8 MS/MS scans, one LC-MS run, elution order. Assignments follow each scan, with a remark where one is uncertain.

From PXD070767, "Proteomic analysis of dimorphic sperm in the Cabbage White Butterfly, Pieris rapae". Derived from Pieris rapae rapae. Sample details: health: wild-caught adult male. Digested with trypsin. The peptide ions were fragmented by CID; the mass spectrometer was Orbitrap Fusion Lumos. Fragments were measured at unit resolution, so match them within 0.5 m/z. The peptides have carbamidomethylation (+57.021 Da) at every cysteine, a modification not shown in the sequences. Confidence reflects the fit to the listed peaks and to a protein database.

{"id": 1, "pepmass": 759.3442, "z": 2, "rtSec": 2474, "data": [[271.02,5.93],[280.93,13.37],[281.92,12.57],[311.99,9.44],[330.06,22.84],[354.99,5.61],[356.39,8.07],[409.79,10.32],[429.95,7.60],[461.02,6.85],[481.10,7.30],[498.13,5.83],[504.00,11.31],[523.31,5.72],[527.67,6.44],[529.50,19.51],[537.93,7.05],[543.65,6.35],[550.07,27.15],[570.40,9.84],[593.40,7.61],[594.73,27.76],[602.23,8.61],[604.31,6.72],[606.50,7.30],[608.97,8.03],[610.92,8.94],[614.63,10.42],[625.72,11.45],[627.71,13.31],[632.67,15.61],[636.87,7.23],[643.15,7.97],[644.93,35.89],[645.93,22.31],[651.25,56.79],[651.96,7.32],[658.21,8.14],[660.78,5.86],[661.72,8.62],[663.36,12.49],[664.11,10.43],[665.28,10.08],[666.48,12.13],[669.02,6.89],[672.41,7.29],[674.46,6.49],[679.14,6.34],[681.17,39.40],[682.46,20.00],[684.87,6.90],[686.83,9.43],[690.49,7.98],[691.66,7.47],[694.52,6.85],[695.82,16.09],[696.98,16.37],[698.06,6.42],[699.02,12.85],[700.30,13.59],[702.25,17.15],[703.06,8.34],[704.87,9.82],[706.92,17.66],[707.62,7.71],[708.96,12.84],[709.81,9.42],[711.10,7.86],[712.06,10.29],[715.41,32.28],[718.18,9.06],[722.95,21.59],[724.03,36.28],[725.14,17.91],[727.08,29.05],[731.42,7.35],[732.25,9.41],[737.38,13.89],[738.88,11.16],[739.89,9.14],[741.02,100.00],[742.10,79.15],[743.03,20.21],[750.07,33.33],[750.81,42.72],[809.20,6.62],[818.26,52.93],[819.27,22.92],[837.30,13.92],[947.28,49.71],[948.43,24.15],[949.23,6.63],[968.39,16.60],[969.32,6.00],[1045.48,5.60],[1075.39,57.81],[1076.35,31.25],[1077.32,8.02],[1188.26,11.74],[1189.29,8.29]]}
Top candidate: SELIQEHMCNTR, 99%
PTMs: only the fixed ones | Residues whose order the peaks leave open: S1-E2, C9-R12
Annotation:
- 550.07: y4
- 681.17: y5
- 818.26: y6
- 409.79: y6^2+
- 947.28: y7
- 1075.39: y8
- 594.73: y9^2+
- 651.25: y10^2+
- 330.06: b3
- 700.30: b6
- 837.30: b7
- 968.39: b8
- 311.99: b3-18
- 750.07: precursor-18^2+
- 948.43: y7 isotope
- 969.32: b8 isotope
- 1076.35: y8 isotope

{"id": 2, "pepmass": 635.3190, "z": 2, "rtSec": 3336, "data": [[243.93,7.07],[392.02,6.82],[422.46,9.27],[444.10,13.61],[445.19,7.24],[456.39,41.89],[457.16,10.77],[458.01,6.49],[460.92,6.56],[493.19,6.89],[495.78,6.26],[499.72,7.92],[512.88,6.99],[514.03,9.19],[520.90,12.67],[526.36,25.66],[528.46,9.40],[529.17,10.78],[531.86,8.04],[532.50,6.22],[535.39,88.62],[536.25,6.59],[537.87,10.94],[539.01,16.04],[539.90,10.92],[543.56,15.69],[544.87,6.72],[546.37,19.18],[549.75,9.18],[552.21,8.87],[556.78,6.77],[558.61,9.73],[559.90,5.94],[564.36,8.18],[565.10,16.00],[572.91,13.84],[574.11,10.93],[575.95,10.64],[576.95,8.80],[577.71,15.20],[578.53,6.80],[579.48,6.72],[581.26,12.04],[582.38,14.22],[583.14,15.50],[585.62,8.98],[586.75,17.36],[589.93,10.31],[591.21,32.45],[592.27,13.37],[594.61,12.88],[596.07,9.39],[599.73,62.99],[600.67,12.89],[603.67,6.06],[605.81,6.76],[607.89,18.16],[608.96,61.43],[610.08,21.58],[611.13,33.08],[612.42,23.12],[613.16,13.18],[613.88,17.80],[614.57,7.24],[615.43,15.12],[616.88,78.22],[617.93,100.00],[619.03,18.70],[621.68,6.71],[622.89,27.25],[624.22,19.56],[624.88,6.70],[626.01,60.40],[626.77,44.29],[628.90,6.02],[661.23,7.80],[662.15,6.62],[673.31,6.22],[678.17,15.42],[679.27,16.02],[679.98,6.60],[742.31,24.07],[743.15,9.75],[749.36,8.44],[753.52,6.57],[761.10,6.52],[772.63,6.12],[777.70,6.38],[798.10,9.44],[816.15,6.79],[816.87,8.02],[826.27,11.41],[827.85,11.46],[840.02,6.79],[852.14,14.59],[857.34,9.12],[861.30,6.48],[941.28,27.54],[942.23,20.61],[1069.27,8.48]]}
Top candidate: SLQDFSVTSSAK, 99%
PTMs: none | Residues whose order the peaks leave open: S1-L2, S9-K12
Annotation:
- 392.02: y4
- 493.19: y5
- 679.27: y7
- 826.27: y8
- 941.28: y9
- 1069.27: y10
- 535.39: y10^2+
- 444.10: b4
- 591.21: b5
- 678.17: b6
- 861.30: b8-17
- 626.01: precursor-18^2+
- 942.23: y9 isotope

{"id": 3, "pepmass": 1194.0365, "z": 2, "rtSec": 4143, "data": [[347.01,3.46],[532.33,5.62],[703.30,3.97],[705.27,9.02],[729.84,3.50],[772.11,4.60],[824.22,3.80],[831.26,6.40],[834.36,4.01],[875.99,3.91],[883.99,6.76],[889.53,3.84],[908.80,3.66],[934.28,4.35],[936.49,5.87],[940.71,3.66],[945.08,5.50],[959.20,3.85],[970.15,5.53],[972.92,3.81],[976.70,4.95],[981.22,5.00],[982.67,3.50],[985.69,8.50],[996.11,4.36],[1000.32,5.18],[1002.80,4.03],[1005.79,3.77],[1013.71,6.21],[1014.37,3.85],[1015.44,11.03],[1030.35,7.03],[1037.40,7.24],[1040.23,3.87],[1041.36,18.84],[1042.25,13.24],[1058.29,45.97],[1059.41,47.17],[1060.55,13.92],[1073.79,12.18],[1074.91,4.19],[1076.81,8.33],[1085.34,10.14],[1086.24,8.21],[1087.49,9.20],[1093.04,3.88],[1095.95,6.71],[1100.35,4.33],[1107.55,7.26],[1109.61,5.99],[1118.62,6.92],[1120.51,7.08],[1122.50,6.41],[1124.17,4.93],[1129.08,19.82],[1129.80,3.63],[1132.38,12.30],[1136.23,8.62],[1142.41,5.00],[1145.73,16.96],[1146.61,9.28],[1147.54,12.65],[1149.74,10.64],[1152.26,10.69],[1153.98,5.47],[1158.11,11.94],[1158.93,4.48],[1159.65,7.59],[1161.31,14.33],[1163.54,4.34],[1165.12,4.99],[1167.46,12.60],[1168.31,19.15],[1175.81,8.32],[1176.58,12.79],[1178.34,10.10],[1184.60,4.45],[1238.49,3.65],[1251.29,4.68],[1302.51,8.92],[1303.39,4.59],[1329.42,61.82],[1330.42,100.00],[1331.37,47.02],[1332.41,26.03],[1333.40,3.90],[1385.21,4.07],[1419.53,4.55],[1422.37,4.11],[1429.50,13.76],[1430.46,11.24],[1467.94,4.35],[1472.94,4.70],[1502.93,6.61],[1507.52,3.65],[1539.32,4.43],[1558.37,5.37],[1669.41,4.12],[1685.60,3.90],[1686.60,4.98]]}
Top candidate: IGEQFQQQVPFTCSDCSVEK, 80%; something unlisted, 20%
Annotation:
- 824.22: y7
- 1085.34: y9
- 1329.42: y11
- 703.30: b6
- 831.26: b7
- 1058.29: b9
- 1302.51: b11
- 1041.36: b9-17
- 1030.35: a9
- 1042.25: b9-17 isotope
- 1086.24: y9 isotope
- 1303.39: b11 isotope

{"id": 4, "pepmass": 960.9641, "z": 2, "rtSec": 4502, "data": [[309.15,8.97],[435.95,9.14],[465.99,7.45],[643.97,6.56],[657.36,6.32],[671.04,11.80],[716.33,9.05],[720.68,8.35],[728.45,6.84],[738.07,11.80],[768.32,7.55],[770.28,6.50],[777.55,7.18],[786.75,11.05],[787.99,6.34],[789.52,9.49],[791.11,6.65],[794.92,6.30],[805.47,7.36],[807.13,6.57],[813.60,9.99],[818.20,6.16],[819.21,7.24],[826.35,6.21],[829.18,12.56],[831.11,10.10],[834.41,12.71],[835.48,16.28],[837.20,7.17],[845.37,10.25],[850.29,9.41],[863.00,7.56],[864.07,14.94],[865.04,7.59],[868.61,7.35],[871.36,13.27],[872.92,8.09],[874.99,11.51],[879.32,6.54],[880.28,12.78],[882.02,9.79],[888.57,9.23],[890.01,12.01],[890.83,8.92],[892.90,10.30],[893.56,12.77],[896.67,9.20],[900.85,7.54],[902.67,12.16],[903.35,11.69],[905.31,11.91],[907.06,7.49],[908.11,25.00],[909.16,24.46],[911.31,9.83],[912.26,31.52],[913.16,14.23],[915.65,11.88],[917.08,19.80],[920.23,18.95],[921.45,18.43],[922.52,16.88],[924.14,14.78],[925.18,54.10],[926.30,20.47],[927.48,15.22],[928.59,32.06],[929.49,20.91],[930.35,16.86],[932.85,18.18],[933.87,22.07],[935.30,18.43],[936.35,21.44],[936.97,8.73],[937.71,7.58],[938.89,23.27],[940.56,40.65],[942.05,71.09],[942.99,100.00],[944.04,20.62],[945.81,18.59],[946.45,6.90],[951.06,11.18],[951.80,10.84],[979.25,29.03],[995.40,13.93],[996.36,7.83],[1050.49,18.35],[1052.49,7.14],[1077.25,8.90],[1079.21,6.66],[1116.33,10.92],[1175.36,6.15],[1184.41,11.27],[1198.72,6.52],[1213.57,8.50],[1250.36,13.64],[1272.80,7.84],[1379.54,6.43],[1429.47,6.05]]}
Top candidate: TNAALAETVAATEELCEK, 90%
PTMs: only the fixed ones | Residues whose order the peaks leave open: T1-A6, T8-V9, E13-L15, C16-K18
Annotation:
- 435.95: y3
- 807.13: y6
- 908.11: y7
- 979.25: y8
- 1050.49: y9
- 1250.36: y11
- 1379.54: y12
- 671.04: b7
- 871.36: b9
- 942.05: b10
- 925.18: b10-17
- 995.40: b11-18
- 951.80: precursor-18^2+
- 926.30: b10-17 isotope

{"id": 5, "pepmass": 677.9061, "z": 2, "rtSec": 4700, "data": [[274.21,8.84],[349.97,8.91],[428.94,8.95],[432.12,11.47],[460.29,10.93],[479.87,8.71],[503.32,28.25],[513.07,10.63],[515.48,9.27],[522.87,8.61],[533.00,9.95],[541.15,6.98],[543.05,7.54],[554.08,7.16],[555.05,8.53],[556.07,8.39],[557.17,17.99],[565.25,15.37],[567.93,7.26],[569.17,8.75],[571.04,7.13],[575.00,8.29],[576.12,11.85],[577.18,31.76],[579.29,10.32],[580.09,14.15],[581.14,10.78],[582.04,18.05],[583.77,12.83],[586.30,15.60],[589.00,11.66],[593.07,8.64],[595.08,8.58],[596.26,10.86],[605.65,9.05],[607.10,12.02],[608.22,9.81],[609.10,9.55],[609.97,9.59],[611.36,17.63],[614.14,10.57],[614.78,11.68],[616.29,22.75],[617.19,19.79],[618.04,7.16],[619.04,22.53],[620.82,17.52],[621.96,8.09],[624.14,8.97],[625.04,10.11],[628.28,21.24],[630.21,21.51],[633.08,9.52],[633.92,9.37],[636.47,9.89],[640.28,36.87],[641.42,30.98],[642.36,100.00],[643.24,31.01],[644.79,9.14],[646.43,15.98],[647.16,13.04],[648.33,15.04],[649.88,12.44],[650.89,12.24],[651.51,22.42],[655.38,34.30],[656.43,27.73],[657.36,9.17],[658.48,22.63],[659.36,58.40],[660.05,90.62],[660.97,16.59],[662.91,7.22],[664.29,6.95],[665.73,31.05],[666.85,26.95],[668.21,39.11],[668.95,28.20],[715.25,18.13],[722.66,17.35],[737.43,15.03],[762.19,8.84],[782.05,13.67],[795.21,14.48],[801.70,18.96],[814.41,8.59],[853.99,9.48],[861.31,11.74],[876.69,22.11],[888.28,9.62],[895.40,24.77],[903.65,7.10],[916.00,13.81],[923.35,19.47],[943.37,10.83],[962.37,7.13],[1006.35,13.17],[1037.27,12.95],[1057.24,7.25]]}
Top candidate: LALNEVVIASAVR, 90%
PTMs: none | Source protein: acetyl-CoA C-acetyltransferase (PIBRA_LOCUS10225, A0A9P0TSD6) | Residues whose order the peaks leave open: L1-N4, S10-A11, V12-R13
Annotation:
- 274.21: y2
- 432.12: y4
- 503.32: y5
- 616.29: y6
- 715.25: y7
- 814.41: y8
- 943.37: y9
- 541.15: b5
- 640.28: b6
- 923.35: b9
- 668.95: precursor-18^2+

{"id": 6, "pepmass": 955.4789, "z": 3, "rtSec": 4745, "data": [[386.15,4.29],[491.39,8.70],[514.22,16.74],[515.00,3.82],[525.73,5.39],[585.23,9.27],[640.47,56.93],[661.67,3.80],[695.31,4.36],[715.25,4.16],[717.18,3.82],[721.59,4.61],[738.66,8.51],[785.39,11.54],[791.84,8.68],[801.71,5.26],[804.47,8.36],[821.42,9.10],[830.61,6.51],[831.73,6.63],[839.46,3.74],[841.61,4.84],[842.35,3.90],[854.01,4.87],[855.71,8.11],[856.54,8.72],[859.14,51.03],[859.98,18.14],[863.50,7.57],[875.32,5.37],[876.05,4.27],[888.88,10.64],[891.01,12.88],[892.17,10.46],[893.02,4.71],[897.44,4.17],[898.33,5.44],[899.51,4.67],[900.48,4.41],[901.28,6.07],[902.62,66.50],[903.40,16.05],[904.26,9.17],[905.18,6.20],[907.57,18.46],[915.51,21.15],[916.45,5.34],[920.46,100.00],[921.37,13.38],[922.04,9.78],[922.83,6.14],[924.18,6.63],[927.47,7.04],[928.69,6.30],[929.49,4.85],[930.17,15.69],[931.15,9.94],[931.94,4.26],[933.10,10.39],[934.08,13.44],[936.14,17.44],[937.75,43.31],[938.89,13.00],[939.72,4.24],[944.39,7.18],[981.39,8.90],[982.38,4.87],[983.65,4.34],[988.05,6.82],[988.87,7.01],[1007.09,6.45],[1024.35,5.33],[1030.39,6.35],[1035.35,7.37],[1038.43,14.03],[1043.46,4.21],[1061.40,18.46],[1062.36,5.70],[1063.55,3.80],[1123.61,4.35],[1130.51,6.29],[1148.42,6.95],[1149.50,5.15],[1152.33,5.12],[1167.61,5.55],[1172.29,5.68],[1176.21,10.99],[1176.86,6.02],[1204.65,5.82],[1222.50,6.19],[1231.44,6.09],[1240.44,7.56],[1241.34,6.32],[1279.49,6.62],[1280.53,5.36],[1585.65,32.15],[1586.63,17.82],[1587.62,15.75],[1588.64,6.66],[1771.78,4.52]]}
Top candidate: ETTTEDLTGLSGPSPVPSNPVSIAGAPNR, 90%
PTMs: none | Source protein: Death-associated protein 1 (PIBRA_LOCUS4294, A0A9P0TE37) | Residues whose order the peaks leave open: E1-L7, T8-L10, P13-S14, P15-V16, P17-N19, P20-V21, S22-I23, P27-R29
Annotation:
- 386.15: y3
- 514.22: y5
- 585.23: y6
- 785.39: y8
- 981.39: y10
- 491.39: y10^2+
- 640.47: y13^2+
- 738.66: y15^2+
- 830.61: y17^2+
- 859.14: y18^2+
- 902.62: y19^2+
- 1038.43: y22^2+
- 1061.40: b10
- 1148.42: b11
- 695.31: b14^2+
- 1585.65: b16
- 1176.21: b24^2+
- 1204.65: b25^2+
- 821.42: y17-18^2+
- 1043.46: b10-18
- 1130.51: b11-18
- 982.38: y10 isotope
- 1062.36: b10 isotope
- 1149.50: b11 isotope
- 1586.63: b16 isotope

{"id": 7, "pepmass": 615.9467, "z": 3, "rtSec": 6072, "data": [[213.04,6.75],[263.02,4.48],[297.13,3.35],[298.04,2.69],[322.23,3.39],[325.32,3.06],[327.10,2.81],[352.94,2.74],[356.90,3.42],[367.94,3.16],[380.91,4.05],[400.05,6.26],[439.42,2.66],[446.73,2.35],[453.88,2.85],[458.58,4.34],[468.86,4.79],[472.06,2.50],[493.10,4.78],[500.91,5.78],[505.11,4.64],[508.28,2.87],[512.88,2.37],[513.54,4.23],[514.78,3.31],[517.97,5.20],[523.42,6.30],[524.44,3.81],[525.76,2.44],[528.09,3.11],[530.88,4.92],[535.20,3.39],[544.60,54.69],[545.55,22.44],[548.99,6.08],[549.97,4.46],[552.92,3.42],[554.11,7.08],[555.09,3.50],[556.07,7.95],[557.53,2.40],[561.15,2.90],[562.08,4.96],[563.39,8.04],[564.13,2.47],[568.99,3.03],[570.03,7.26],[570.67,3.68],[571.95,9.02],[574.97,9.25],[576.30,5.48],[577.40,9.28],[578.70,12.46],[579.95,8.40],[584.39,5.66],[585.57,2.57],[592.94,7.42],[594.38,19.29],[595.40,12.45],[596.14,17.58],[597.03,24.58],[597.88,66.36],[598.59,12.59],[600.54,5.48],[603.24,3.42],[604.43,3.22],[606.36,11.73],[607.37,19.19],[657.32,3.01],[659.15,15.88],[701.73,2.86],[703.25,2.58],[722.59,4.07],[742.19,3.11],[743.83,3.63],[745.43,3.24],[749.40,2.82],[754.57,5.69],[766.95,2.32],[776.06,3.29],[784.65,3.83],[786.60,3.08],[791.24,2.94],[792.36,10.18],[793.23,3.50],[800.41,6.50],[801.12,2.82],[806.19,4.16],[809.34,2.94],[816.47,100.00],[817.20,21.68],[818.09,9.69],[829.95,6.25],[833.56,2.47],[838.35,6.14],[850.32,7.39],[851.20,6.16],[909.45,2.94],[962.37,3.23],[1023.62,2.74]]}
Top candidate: FDPQGNFMANFMEAVK, 90%
PTMs: none | Residues whose order the peaks leave open: F1-N6, F7-F11, M12-K16
Annotation:
- 577.40: y5
- 594.38: y10^2+
- 659.15: b6

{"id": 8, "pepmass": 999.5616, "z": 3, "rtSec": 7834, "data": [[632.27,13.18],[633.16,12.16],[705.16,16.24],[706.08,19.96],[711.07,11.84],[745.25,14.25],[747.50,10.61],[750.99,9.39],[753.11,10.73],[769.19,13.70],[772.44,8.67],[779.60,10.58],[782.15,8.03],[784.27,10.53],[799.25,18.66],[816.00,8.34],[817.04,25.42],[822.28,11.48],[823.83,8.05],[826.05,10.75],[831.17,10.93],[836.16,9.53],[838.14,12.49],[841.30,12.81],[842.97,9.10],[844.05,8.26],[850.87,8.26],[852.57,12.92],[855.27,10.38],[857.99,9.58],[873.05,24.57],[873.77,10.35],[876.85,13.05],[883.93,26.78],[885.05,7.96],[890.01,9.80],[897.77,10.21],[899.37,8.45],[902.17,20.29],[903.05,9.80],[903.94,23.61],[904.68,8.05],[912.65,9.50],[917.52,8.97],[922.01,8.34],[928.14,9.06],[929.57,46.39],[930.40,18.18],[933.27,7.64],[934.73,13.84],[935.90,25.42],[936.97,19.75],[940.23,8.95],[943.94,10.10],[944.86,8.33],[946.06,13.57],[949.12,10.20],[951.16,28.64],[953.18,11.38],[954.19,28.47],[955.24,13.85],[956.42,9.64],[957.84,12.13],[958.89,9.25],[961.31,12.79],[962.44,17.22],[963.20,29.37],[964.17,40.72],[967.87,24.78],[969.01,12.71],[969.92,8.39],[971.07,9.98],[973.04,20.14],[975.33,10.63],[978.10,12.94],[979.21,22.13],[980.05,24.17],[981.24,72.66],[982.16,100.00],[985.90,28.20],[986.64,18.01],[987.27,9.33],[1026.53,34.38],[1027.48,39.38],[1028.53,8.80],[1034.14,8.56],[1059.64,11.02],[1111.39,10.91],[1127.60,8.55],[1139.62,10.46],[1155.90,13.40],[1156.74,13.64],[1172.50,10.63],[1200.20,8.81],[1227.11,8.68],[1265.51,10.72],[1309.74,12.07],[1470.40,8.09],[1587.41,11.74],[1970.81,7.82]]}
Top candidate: NEALEELPTETLQYLLLPALLGTLTLK, 90%
PTMs: none | Source protein: Immunoglobulin-binding protein 1 (PMACD_LOCUS15594, A0A821XYD2) | Residues whose order the peaks leave open: N1-L7, P8-E10, T11-L15, P18-L20, G22-K27
Annotation:
- 632.27: y6
- 745.25: y7
- 1026.53: y10
- 1139.62: y11
- 935.90: y17^2+
- 799.25: b7
- 873.05: b15^2+
- 1970.81: b17
- 985.90: b17^2+
- 929.57: y9 or b16^2+